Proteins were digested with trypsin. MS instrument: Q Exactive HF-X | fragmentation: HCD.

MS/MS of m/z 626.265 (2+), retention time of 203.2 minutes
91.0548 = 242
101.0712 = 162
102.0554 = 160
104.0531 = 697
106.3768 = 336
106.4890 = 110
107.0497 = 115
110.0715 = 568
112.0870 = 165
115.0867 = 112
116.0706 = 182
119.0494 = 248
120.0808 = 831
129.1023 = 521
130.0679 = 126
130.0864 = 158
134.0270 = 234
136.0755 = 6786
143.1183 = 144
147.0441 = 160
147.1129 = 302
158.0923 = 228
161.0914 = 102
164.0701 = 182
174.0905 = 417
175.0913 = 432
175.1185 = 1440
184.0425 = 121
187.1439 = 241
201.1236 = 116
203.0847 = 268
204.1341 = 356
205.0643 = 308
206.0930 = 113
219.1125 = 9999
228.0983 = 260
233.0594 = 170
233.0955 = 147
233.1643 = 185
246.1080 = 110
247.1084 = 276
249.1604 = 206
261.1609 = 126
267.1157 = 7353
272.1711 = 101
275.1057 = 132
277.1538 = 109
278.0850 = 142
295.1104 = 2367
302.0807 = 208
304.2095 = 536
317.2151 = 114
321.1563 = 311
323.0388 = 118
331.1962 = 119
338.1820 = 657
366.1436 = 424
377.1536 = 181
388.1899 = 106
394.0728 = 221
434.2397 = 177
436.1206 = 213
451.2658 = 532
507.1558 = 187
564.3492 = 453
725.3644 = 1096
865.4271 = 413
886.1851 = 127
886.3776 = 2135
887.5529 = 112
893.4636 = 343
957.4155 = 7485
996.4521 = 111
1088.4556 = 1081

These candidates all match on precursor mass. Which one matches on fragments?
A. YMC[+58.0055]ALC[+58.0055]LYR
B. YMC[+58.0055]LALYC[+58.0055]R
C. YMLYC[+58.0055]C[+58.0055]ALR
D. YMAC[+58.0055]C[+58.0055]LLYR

YMAC[+58.0055]C[+58.0055]LLYR, choice D. Matches among the b and y ions: 7 for A, 4 for B, 4 for C and 10 for D.

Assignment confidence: 99%
Ions assigned: 104.0531 = imm. M, 112.0870 = imm. R-NH3, 136.0755 = imm. Y, 158.0923 = y1-NH3, 175.0913 = internal MA-CO, 175.1185 = y1, 203.0847 = internal MA, 205.0643 = internal AC[+58.0055]-CO, 233.0594 = internal AC[+58.0055], 247.1084 = internal C[+58.0055]L-CO, 249.1604 = internal LY-CO, 267.1157 = a2, 275.1057 = internal C[+58.0055]L, 277.1538 = internal LY, 295.1104 = b2, 321.1563 = y2-NH3, 323.0388 = internal C[+58.0055]C[+58.0055], 338.1820 = y2, 366.1436 = b3, 388.1899 = internal C[+58.0055]LL, 394.0728 = internal AC[+58.0055]C[+58.0055], 434.2397 = y3-NH3, 436.1206 = internal C[+58.0055]C[+58.0055]L, 451.2658 = y3, 507.1558 = internal AC[+58.0055]C[+58.0055]L, 564.3492 = y4, 725.3644 = y5, 886.3776 = y6, 957.4155 = y7, 1088.4556 = y8